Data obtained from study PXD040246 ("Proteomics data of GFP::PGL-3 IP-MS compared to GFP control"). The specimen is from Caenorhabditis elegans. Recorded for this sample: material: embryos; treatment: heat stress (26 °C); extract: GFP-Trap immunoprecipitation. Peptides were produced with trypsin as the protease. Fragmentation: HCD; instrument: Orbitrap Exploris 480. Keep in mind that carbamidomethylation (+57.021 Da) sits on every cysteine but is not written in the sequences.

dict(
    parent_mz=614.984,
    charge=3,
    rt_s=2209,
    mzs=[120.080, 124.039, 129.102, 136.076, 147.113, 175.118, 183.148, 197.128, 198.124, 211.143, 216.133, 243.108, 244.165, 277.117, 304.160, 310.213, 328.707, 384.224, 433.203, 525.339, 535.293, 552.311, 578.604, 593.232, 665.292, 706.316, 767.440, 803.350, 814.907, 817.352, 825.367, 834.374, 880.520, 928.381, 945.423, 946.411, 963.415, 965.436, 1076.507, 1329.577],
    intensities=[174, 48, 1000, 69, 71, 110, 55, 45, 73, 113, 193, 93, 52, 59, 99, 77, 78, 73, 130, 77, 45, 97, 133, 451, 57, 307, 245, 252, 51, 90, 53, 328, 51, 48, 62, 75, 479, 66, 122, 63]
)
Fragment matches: 175.118 [y1]; 304.160 [y2]; 433.203 [y3]; 593.232 [y4]; 706.316 [y5]; 834.374 [y6]; 963.415 [y7]; 1076.507 [y8]; 216.133 [b2]; 525.339 [b5]; 767.440 [b7]; 384.224 [b7^2]; 880.520 [b8]; 817.352 [y6-NH3]; 198.124 [b2-H2O]; 183.148 [PL-CO internal]; 211.143 [PL internal]; 243.108 [NQ internal]; 310.213 [PLV internal]; 552.311 [PLVNQ internal]
Likeliest peptide: SKPLVNQIEQICEER 0.99
Theoretical neutral mass: 1841.9305 Da | Share of listed intensity explained: 57% | Cleavages seen: 10 of 14 | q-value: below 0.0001 | Organism: Caenorhabditis elegans | Measured neutral mass: 1841.930 Da | Stretches of unproven order: S1-K2, P3-V5, N6-Q7